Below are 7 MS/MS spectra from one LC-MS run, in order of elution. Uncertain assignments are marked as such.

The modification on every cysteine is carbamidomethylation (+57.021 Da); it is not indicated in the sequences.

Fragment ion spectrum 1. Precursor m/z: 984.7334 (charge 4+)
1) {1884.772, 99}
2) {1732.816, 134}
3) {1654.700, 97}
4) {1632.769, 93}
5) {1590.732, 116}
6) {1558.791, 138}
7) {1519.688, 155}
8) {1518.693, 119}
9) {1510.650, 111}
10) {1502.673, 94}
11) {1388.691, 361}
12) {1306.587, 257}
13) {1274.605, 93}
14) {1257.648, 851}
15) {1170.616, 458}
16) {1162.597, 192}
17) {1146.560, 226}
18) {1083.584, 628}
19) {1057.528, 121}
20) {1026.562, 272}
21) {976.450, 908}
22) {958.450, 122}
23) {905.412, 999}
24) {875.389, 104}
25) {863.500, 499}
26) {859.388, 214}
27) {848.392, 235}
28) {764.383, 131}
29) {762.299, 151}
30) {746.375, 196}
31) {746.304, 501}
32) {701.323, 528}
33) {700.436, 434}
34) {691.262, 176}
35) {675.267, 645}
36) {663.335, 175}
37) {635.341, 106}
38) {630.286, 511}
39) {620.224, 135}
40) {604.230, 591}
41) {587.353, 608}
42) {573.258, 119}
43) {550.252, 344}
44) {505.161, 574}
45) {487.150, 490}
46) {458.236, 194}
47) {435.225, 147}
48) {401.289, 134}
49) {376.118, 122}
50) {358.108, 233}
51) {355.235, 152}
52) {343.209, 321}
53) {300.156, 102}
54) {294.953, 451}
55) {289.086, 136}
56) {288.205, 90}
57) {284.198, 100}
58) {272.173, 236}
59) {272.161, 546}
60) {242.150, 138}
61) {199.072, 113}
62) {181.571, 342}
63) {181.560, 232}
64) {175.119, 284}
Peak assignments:
175.119	y1
272.161	b2
288.205	y2
300.156	int(LGE)
401.289	y3
435.225	b3
550.252	b4
587.353	y5
635.341	a5
663.335	b5
700.436	y6
746.375	b6-H2O
764.383	b6
863.500	y7
1026.562	y8
1083.584	y9
1170.616	y10
1257.648	y11
1274.605	b21++
1388.691	y12
1558.791	y13
Candidate: TK[Acetyl]YDITIDEESPRPGQQTFEK[Acetyl]MSSGYYLGEILR
Match confidence: 90%
Alternatives: none
Calculated mass: 3934.8935 Da | Precursor neutral mass: 3934.904 Da

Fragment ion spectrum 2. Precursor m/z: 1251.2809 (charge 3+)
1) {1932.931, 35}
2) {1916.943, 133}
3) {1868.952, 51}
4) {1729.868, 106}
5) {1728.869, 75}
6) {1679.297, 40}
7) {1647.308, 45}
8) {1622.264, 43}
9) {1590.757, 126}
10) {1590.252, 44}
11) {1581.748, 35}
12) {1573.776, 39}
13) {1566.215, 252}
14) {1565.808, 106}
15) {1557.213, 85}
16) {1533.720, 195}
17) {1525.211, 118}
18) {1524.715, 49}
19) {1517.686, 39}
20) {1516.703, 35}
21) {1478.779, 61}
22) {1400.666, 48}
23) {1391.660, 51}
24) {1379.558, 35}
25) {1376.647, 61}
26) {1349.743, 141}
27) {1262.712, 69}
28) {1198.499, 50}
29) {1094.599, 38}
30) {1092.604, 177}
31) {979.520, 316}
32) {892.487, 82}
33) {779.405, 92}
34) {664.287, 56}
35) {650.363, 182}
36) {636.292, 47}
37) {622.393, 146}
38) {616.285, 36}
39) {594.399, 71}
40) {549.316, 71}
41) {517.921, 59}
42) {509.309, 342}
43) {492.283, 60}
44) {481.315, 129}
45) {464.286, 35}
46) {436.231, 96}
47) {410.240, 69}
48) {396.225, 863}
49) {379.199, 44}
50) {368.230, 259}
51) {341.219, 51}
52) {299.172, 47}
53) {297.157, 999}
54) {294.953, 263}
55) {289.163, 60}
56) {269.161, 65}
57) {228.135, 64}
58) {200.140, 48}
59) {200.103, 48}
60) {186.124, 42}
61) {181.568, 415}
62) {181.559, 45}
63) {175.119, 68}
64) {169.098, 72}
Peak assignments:
169.098	b2
175.119	y1
200.103	int(AQ)
200.140	int(QV-CO)
228.135	int(QV)
269.161	a3
289.163	y2
297.157	b3
299.172	int(AQV)
341.219	int(QVI)
368.230	a4
379.199	b4-NH3
396.225	b4
436.231	y3
481.315	a5
492.283	b5-NH3
509.309	b5
549.316	y4
594.399	a6
622.393	b6
650.363	y5
779.405	y6
892.487	y7
979.520	y8
1092.604	y9
1262.712	y10
1349.743	y11
1478.779	y12
1557.213	y28-NH3++
1565.808	y13
1590.252	y29-CH4SO++
1590.757	y29-CH4SO++ isotope
1622.264	y29++
1728.869	y14
1729.868	y14 isotope
1916.943	y16
Candidate: PAQVILPM[Oxidation]SPNHGTFGGDGMYSESK[Acetyl]LSLETLFNR
Match confidence: 85%
Alternatives: PAQVILPMSPNHGTFGGDGM[Oxidation]YSESK[Acetyl]LSLETLFNR (confidence 10%)
Too few site-determining ions to place the modification firmly.
Calculated mass: 3750.8022 Da | Precursor neutral mass: 3750.821 Da

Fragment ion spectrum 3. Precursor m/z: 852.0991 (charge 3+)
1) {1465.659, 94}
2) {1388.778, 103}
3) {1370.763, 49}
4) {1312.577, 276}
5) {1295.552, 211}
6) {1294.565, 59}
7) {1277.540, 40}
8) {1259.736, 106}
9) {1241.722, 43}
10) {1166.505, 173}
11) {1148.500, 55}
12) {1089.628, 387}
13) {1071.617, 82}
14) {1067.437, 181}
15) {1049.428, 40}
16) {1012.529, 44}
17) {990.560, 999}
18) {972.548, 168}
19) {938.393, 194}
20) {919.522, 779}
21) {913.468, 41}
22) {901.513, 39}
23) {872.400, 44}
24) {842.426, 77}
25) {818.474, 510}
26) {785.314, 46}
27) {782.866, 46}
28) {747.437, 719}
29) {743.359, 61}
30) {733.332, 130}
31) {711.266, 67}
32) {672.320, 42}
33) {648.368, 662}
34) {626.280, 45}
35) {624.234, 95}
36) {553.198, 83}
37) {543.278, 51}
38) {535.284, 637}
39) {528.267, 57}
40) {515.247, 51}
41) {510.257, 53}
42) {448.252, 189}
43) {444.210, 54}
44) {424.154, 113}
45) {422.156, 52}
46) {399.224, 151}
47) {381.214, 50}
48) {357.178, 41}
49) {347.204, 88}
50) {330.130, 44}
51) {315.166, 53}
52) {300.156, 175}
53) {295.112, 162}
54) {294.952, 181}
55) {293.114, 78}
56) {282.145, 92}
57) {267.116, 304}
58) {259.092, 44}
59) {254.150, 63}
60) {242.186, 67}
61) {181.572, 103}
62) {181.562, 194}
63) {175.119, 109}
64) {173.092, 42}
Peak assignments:
173.092	int(AT)
175.119	y1
259.092	int(EE)
267.116	a2
282.145	int(K[Acetyl]E-H2O)
293.114	int(YE)
295.112	b2
300.156	int(K[Acetyl]E)
315.166	int(SGK[Acetyl])
330.130	int(EEA)
347.204	y3
357.178	int(GK[Acetyl]E)
381.214	int(K[Acetyl]EV-H2O)
399.224	int(K[Acetyl]EV)
422.156	int(YEE)
424.154	b3
444.210	int(SGK[Acetyl]E)
448.252	y4
528.267	int(K[Acetyl]EVE)
535.284	y5
553.198	b4
624.234	b5
648.368	y6
711.266	b6
733.332	b12++
747.437	y7
782.866	b13++
818.474	y8
901.513	y9-H2O
919.522	y9
938.393	b8
972.548	y10-H2O
990.560	y10
1049.428	b9-H2O
1067.437	b9
1071.617	y11-H2O
1089.628	y11
1148.500	b10-H2O
1166.505	b10
1241.722	y12-H2O
1259.736	y12
1277.540	b11-H2O
1295.552	b11
1370.763	y13-H2O
1388.778	y13
1465.659	b12
Candidate: MYEEASGK[Acetyl]EVEK[Acetyl]VATAVLSTTAR
Match confidence: 90%
Alternatives: none
Calculated mass: 2553.2632 Da | Precursor neutral mass: 2553.275 Da

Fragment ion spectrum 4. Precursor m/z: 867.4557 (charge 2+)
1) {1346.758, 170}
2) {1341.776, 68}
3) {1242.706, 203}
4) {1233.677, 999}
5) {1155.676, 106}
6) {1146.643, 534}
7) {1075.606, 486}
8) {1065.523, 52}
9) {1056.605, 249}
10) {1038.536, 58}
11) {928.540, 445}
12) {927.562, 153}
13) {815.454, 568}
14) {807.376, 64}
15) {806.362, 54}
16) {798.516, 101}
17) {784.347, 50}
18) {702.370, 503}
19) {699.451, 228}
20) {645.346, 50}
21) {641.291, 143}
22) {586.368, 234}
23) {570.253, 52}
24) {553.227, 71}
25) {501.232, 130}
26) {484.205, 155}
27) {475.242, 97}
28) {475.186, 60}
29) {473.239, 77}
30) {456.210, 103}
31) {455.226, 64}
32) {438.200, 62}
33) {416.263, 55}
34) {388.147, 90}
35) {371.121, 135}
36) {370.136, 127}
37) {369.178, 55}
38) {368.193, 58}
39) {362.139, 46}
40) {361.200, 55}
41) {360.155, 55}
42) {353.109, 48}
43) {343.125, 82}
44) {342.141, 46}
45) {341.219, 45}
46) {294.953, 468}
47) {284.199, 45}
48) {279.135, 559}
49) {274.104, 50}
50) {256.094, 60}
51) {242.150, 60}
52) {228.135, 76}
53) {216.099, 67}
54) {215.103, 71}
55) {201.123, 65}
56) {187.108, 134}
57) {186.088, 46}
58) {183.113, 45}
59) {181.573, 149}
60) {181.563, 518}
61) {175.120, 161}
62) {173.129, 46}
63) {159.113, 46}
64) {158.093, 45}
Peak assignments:
158.093	y1-NH3
173.129	int(LS-CO)
175.120	y1
183.113	int(LS-H2O)
201.123	int(LS)
216.099	int(TN)
228.135	int(NL)
256.094	b3-H2O
274.104	b3
284.199	int(ILG)
341.219	int(LGK[Acetyl])
360.155	a4
361.200	y2
370.136	b4-H2O
371.121	b4-NH3
388.147	b4
473.239	a5
475.242	y3
484.205	b5-NH3
501.232	b5
570.253	b6-H2O
641.291	b7-H2O
645.346	y4
702.370	y5
806.362	b8
815.454	y6
928.540	y7
1075.606	y8
1146.643	y9
1233.677	y10
1346.758	y11
Candidate: N[Deamidated]GTNLSAFILGK[Acetyl]NWR
Match confidence: 90%
Alternatives: none
Calculated mass: 1732.8897 Da | Precursor neutral mass: 1732.897 Da

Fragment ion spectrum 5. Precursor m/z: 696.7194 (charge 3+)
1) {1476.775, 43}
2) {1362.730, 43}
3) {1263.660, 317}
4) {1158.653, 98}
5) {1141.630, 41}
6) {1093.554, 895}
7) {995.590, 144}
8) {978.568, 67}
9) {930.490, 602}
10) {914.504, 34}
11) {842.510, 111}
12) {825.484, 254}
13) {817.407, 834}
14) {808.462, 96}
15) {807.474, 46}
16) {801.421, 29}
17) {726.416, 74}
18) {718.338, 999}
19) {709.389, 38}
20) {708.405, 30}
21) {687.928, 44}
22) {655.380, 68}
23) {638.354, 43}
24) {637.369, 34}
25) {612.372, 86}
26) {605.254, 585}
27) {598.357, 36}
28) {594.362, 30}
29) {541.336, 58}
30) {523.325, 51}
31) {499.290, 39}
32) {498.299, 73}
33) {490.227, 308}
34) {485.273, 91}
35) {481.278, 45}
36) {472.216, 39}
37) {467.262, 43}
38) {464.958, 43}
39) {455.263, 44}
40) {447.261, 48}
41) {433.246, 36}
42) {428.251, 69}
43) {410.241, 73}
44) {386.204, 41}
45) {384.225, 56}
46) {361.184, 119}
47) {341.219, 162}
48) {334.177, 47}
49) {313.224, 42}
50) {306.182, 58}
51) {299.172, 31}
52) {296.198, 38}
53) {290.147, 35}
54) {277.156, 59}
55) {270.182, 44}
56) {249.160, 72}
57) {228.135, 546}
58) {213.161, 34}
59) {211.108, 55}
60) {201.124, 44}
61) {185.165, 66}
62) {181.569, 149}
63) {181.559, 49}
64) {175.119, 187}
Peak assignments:
175.119	y1
185.165	int(LV-CO)
201.124	int(IS)
211.108	b2-NH3
213.161	int(LV)
228.135	b2
249.160	int(YL-CO)
270.182	int(VK[Acetyl])
277.156	int(YL)
290.147	y2
299.172	int(LAN)
306.182	int(K[Acetyl]Y-CO)
313.224	a3
334.177	int(K[Acetyl]Y)
341.219	b3
361.184	y3
384.225	int(NVK[Acetyl])
386.204	int(SLAN)
410.241	b4-H2O
428.251	b4
433.246	int(VK[Acetyl]Y)
447.261	int(K[Acetyl]YL)
455.263	int(ANVK[Acetyl])
472.216	y4-H2O
490.227	y4
498.299	b9++
523.325	b5-H2O
541.336	b5
594.362	b6-H2O
605.254	y5
612.372	b6
708.405	b7-H2O
709.389	b7-NH3
718.338	y6
726.416	b7
807.474	b8-H2O
808.462	b8-NH3
817.407	y7
825.484	b8
930.490	y8
978.568	b9-NH3
995.590	b9
1093.554	y9
1141.630	b10-NH3
1158.653	b10
1263.660	y10
1362.730	y11
1476.775	y12
Candidate: GK[Acetyl]ISLANVK[Acetyl]YLVLDEADR
Match confidence: 85%
Alternatives: none
Calculated mass: 2087.1263 Da | Precursor neutral mass: 2087.136 Da

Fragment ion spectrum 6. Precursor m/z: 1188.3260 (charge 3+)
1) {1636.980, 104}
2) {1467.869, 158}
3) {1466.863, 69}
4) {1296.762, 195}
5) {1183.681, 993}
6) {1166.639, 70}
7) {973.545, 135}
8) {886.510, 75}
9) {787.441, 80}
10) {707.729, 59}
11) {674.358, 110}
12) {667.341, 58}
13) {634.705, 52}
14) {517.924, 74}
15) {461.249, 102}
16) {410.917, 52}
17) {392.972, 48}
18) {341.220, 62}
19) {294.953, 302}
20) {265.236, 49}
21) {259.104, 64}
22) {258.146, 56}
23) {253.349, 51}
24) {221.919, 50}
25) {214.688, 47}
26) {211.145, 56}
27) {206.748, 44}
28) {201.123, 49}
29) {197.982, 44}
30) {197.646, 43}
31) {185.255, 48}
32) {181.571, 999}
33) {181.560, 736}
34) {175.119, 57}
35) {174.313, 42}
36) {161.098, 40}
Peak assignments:
175.119	y1
201.123	int(SL)
211.145	int(LP)
258.146	int(K[Acetyl]S)
259.104	b3
341.220	int(GLK[Acetyl])
461.249	y4
667.341	b7-NH3
674.358	y6
787.441	y7
886.510	y8
973.545	y9
1183.681	y11
1296.762	y12
1466.863	y13
1636.980	y15
Candidate: SNGVLNVDNQTSDLVK[Acetyl]SLGLK[Acetyl]LPLSVINVSAQR
Match confidence: 25%
Alternatives: none
Precursor neutral mass: 3561.956 Da

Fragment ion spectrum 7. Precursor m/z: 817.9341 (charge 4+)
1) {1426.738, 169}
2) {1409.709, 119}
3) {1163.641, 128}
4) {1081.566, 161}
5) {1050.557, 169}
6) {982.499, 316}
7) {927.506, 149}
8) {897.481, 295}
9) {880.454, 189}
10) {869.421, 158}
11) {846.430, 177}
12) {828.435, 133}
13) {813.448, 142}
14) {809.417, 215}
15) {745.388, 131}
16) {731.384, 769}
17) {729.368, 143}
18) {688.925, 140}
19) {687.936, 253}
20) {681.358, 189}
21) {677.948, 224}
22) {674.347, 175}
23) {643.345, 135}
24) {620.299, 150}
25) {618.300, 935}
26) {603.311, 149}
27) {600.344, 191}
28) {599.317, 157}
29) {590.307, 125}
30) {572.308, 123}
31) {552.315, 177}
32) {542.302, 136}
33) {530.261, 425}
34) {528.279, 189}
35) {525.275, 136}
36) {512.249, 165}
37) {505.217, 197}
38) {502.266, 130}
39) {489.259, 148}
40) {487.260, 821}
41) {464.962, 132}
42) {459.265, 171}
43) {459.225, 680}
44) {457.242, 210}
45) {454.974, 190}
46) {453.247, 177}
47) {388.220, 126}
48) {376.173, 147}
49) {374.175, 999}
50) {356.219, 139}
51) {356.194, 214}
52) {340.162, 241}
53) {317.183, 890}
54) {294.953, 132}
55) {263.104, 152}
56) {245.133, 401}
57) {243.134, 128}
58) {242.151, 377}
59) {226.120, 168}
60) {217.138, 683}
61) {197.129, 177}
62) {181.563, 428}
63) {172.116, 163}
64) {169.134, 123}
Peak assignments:
169.134	int(PV-CO)
197.129	int(PV)
217.138	a2
226.120	int(PQ)
242.151	int(AK[Acetyl])
243.134	int(IE)
245.133	b2
263.104	int(FD)
317.183	y2
340.162	int(PQN)
356.194	int(QNL)
356.219	int(IEI)
374.175	b3
388.220	y3
453.247	int(PQNL)
457.242	int(TNAK[Acetyl])
459.225	int(PVFD)
459.265	a4
487.260	b4
502.266	y4
530.261	int(PVFDA)
552.315	int(PQNLV)
590.307	a5
603.311	y5
618.300	b5
674.347	y6
681.358	int(PQNLVE)
731.384	b6
745.388	y7
828.435	b7
846.430	y8
927.506	b8
Candidate: MIEIMLPVFDAPQNLVEQAK[Acetyl]LTAATNAK[Acetyl]Q
Match confidence: 75%
Alternatives: none
Precursor neutral mass: 3267.707 Da

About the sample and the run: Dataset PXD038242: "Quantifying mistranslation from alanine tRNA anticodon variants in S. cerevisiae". Source organism: Saccharomyces cerevisiae. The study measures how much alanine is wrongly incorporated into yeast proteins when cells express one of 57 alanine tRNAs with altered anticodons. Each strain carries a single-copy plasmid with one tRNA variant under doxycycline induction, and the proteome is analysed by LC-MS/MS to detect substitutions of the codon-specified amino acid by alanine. Sample details: material: cells; medium: medium lacking leucine and uracil. Protease: trypsin. How were the spectra acquired? On Orbitrap Eclipse, using HCD.